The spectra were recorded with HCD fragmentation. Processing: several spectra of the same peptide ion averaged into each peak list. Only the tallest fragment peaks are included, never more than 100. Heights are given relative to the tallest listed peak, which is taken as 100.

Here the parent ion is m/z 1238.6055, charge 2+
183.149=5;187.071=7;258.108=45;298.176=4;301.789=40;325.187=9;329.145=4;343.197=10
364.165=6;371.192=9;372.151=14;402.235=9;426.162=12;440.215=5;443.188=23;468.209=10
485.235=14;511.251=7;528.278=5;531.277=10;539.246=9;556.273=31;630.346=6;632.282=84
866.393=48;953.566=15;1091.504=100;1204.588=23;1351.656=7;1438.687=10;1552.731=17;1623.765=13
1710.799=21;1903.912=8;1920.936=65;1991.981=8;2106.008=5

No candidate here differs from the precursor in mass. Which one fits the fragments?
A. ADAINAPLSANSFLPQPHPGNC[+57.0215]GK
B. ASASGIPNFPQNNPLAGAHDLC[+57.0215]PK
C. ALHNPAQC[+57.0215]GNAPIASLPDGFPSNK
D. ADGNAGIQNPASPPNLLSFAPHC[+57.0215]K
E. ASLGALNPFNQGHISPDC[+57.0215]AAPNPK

Final answer: A, ADAINAPLSANSFLPQPHPGNC[+57.0215]GK. Matched b and y ions by option: 18 for A, 0 for B, 0 for C, 1 for D and 0 for E.

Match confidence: 0.99
Peaks accounted for: y3+ = 364.165, y6+ = 632.282, y8+ = 866.393, y10+ = 1091.504, y11+ = 1204.588, y12+ = 1351.656, y13+ = 1438.687, y14+ = 1552.731, y15+ = 1623.765, y16+ = 1710.799, y18+ = 1920.936, y19+ = 1991.981, y20+ = 2106.008, b2+ = 187.071, b3+ = 258.108, b4+ = 371.192, b5+ = 485.235, b6+ = 556.273, y18-NH3+ = 1903.912, b5-NH3+ = 468.209, b6-NH3+ = 539.246, a4+ = 343.197, a6+ = 528.278, PLS internal = 298.176